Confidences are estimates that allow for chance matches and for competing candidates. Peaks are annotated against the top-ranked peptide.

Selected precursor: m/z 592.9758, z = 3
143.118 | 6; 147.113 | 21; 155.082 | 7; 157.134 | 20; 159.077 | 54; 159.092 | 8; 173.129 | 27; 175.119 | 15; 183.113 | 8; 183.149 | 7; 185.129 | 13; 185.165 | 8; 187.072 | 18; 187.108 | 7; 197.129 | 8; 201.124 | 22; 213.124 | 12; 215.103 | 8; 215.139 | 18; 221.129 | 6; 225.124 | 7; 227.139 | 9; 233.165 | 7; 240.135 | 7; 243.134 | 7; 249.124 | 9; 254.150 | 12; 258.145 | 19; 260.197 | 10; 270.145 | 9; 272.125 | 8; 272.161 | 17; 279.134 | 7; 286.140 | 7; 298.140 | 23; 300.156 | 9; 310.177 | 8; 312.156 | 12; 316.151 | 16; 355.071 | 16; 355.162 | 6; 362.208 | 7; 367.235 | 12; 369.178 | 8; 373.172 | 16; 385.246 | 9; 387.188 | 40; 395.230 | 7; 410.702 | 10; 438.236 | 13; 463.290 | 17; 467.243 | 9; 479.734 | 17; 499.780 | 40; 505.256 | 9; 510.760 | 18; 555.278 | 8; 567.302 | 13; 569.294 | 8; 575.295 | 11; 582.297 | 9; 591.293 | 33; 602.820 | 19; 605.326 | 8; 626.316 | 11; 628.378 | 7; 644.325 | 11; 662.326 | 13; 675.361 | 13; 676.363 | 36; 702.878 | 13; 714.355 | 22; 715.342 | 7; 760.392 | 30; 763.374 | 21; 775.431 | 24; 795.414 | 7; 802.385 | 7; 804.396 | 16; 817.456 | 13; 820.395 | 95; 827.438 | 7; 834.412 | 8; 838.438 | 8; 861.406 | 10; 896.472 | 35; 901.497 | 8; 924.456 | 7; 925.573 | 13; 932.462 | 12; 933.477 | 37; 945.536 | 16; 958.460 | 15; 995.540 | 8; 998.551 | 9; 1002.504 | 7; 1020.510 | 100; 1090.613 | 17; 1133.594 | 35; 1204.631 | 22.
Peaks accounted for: 147.113 = y1, 310.177 = y2, 438.236 = y4, 575.295 = y5, 662.326 = y6, 763.374 = y7, 820.395 = y8, 410.702 = y8^2, 933.477 = y9, 467.243 = y9^2, 1020.510 = y10, 510.760 = y10^2, 1133.594 = y11, 567.302 = y11^2, 1204.631 = y12, 602.820 = y12^2, 702.878 = y14^2, 760.392 = y15^2, 838.438 = y17^2, 159.077 = b2, 258.145 = b3, 373.172 = b4, 644.325 = b7, 802.385 = y8-18, 1002.504 = y10-18, 240.135 = b3-18, 355.162 = b4-18, 555.278 = b6-18, 626.316 = b7-18, 157.134 = int(LA-28), 173.129 = int(SL-28), 183.113 = int(SL-18), 185.129 = int(LA), 187.108 = int(VD-28), 201.124 = int(SL), 215.103 = int(VD), 254.150 = int(SLA-18), 272.125 = int(GVD), 272.161 = int(SLA), 298.140 = int(DSL-18), 316.151 = int(DSL), 385.246 = int(SLAI), 387.188 = int(DSLA)
Best candidate: TGVDSLAISIGTSHGAYK
Chance of being right: 0.99
Monoisotopic mass: 1775.9054 Da
Explained intensity: 55%

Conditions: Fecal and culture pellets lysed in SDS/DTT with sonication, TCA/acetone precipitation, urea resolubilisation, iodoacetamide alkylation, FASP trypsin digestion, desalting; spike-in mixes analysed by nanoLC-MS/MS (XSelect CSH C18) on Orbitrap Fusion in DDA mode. Recorded for this sample: organism: mouse gut microbiome with Escherichia coli spike-in; material: feces peptides spiked with E. coli peptides; treatment: 13C-labeled E. coli peptide spike-in; dose: 2 atom% 13C. The digesting enzyme was trypsin. Spectra were acquired by HCD fragmentation; the instrument was Orbitrap Fusion.